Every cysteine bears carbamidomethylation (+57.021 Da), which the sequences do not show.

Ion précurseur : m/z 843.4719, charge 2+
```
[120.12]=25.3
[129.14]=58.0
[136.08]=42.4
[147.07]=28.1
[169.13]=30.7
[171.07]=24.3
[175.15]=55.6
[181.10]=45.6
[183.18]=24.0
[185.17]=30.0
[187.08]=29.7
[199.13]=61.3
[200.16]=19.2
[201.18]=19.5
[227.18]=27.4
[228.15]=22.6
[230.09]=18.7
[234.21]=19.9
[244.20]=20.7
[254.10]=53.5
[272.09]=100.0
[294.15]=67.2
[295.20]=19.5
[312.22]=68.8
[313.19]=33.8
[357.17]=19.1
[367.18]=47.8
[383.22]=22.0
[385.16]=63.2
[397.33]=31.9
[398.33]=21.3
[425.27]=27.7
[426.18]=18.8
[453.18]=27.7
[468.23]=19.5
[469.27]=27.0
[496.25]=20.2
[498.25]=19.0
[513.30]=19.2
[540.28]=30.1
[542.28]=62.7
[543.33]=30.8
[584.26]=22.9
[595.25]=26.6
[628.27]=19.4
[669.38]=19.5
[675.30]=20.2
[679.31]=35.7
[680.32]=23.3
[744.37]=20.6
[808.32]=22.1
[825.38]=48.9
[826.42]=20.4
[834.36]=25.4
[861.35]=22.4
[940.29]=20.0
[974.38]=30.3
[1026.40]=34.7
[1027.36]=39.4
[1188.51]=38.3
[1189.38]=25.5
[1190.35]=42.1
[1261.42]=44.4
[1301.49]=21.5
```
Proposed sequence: (ac)-TQLIDVIADKAELSK
Est. probability: 90%
Theoretical neutral mass: 1684.9247 Da
Precursor error: +2.7 ppm
Cleavages seen: 8 of 14
Order taken from the database: T1-Q2, D5-V6, A8-D9, K10-L13
Interpreted peaks:
147.07 → y_1
234.21 → y_2
244.20 → a_2
254.10 → b_2-18
272.09 → b_2
357.17 → a_3
367.18 → b_3-18
385.16 → b_3
498.25 → b_4
595.25 → b_5-18
675.30 → y_6
808.32 → b_7-17
825.38 → b_7
826.42 → b_7 M+1
834.36 → parent-18^2+
861.35 → y_8
974.38 → y_9
1188.51 → y_11
1189.38 → y_11 M+1

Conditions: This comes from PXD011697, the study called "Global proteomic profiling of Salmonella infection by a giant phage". The sample was sourced from Salmonella phage SPN3US. Sample details: material: cells; medium: M9CA medium with glucose. Protease for the digest: trypsin. Acquired on Orbitrap Fusion Lumos. Fragment tolerance: 0.5 m/z.